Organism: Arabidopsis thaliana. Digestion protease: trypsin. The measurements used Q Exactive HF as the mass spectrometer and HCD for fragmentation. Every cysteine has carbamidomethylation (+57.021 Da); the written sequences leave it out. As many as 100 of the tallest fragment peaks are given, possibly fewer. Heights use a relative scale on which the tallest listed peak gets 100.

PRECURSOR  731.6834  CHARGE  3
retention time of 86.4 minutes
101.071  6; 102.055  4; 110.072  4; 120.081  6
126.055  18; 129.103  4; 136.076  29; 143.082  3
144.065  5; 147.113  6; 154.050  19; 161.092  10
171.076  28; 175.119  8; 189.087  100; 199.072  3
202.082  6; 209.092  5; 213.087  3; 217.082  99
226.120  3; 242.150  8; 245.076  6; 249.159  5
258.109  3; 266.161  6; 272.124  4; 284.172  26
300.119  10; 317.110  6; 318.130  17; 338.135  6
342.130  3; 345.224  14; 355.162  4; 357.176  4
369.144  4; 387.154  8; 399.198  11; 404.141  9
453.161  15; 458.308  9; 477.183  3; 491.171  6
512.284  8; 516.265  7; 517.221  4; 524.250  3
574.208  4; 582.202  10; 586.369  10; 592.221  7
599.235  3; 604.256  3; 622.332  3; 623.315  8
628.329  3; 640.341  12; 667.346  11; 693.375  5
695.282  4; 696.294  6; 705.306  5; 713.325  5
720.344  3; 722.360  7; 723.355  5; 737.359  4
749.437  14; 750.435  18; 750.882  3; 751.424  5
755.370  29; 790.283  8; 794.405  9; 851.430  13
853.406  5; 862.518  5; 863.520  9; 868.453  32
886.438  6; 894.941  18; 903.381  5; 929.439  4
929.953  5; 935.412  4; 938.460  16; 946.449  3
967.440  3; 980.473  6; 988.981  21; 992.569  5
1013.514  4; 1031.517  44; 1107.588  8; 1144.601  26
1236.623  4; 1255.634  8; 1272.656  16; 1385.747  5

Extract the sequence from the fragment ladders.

The precursor is at m/z 731.6834, its charge is 3+, and its neutral mass is 2192.028 Da.

In the y series, reading runs from the C-terminus and begins at water plus a proton (19.018):
y1 147.113: +128.095 = K
y2 284.172: +137.059 = H
y3 399.198: +115.026 = D
y4 512.284: +113.086 = L/I
y5 640.341: +128.057 = Q
y6 755.370: +115.029 = D
y7 868.453: +113.083 = L/I
y8 1031.517: +163.064 = Y
y9 1144.601: +113.084 = L/I
y10 1272.656: +128.055 = Q
y11 1385.747: +113.091 = L/I
Gap from the last y ion to MH+: 807.29 = a gap that this step does not resolve

b ions, from the N-terminus, starting at a proton (1.007):
b2 217.082: +216.075 = a gap that could be D + T, or E + S
b3 318.130: +101.048 = T

Given the precursor mass, the b ion at 318.130 and the y ion at 1385.747 break bonds that are 490.17 apart: a gap that this step does not resolve

Putting the steps together: <216.075>T<490.17>LQLYLDQLDHK. This is not a full sequence. I and L are not distinguished.

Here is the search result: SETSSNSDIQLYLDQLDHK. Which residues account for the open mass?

The gap of 216.075 is SE, calculated 216.075.
The gap of 490.17 is SSNSD, calculated 490.166.
Peptide mass: 2192.023 Da (calculated).

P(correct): 0.99
Peak identities: 101.071 = imm. Q, 102.055 = imm. E, 110.072 = imm. H, 129.103 = y1-18, 136.076 = imm. Y, 147.113 = y1, 189.087 = a2, 199.072 = b2-18, 202.082 = int SN, 217.082 = b2, 242.150 = int IQ, 266.161 = y2-18, 284.172 = y2, 300.119 = b3-18, 317.110 = int NSD, 318.130 = b3, 357.176 = int DIQ, 387.154 = b4-18, 399.198 = y3, 404.141 = int SNSD, 512.284 = y4, 516.265 = y8^2, 622.332 = y5-18, 623.315 = y5-17, 640.341 = y5, 693.375 = y11^2, 737.359 = y6-18, 750.882 = y12^2, 755.370 = y6, 790.283 = b8-18, 794.405 = y13^2, 851.430 = y14^2, 868.453 = y7, 894.941 = y15^2, 929.953 = y16-17^2, 938.460 = y16^2, 980.473 = y17-17^2, 988.981 = y17^2, 1013.514 = y8-18, 1031.517 = y8, 1144.601 = y9, 1255.634 = y10-17, 1272.656 = y10, 1385.747 = y11